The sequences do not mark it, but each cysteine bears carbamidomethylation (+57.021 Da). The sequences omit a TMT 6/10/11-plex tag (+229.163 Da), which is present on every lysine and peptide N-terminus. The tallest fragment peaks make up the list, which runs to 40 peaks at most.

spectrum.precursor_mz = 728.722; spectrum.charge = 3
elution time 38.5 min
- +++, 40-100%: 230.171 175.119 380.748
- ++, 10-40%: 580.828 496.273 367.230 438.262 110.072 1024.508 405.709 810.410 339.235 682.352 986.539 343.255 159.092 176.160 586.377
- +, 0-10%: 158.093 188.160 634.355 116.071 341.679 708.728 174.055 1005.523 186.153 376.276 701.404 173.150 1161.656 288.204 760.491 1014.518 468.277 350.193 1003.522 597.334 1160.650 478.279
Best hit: HEWQVN(deam)GLDDIKDR (high)
Molecular formula: C90[13C]8H152N24[15N]2O30; Calculated mass: 2183.1377 Da; Bond coverage: 8 of 13; Measured neutral mass: 2183.144 Da; Residues the ladder does not order: V5-N6, G7-D9, I11-D13
Ion assignments:
110.072  imm H
158.093  y1-NH3
159.092  imm W
175.119  y1
230.171  cleaved tag
339.235  a1
341.679  b3++
367.230  b1
380.748  y4++
405.709  b4++
438.262  y5++
468.277  a2
496.273  b2
580.828  y8++
586.377  int DIK
682.352  b3
701.404  int DDIK
760.491  y4
810.410  b4
1005.523  b13++
1024.508  b6
1160.650  y8
1161.656  y8 M+1

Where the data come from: The sample comes from Mus musculus. Conditions of this sample: strain: C57BL/6 background; material: tibialis anterior muscle; health: mixed: healthy and Duchenne muscular dystrophy models; time: 80 weeks of age; multiplexed genotypes: wild type, mdx, mdx52 (3 mice each); fraction: IEF fraction 40. Protease for the digest: trypsin. The mass spectrometer used was Q Exactive, with HCD as the fragmentation method.